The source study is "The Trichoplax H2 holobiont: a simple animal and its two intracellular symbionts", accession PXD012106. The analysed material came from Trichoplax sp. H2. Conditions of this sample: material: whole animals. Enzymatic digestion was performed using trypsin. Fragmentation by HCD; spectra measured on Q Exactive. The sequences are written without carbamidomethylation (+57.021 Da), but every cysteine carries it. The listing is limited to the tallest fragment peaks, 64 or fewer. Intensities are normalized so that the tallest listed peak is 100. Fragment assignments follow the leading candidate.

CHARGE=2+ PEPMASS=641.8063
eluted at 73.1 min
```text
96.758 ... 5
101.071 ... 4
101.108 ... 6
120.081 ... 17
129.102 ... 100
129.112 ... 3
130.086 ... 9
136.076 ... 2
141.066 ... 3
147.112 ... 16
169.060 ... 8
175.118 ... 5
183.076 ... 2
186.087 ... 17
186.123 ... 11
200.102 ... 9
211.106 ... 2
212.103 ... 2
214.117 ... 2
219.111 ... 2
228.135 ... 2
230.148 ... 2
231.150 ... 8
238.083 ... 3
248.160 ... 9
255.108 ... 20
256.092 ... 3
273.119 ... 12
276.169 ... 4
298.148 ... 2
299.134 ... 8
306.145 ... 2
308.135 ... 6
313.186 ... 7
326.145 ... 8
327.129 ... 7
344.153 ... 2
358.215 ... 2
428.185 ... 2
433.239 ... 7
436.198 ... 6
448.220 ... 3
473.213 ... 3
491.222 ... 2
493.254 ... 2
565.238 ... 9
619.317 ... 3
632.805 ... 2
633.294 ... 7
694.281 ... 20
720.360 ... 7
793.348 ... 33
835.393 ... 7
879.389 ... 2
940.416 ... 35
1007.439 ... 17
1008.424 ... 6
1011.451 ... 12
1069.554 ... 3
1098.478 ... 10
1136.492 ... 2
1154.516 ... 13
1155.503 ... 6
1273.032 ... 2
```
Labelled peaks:
101.07: imm(Q)
101.11: a(1)
120.08: imm(F)
129.10: y(1)-H2O
130.09: y(1)-NH3
147.11: y(1)
230.15: y(2)-H2O
248.16: y(2)
273.12: b(5)-H2O++
276.17: b(2)
433.24: y(4)
448.22: b(4)
473.21: internal TWGQ
619.32: y(5)
632.81: parent-H2O++
633.29: parent-NH3++
720.36: y(6)
835.39: y(7)
1007.44: y(9)
1136.49: b(10)
1154.52: y(10)
Hits:
1) KFGDDTWGQTK - very strong
Modifications: none | Monoisotopic mass: 1281.5990 Da | Mass error: -0.7 ppm | Protein match: Calreticulin (TRIADDRAFT_63359, B3S3X6) | Protein positions: 341-351 | Order not fixed by the main ion series: G3-D4, G8-Q9